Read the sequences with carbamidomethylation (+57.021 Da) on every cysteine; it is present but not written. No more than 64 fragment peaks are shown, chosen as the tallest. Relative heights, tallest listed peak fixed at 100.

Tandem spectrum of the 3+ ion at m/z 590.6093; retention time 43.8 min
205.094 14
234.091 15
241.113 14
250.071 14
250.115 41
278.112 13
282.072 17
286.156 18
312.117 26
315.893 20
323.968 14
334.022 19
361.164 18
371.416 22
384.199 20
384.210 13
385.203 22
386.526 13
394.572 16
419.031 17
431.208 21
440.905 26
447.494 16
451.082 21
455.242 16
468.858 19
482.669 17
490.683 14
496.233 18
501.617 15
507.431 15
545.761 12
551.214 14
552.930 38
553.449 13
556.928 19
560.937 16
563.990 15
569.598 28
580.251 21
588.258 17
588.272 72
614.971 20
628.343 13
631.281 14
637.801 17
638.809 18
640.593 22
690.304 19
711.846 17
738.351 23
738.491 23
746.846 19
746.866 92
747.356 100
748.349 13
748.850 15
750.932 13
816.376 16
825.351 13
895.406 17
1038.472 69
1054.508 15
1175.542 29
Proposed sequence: unassigned
Observed mass: 1768.806 Da

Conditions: Sample from Homo sapiens. Sample conditions: strain: FreeStyle 293-F; material: cells; treatment: biotinylated GCGR antagonist; dose: 1 µM; time: 10 min. Digestion: trypsin.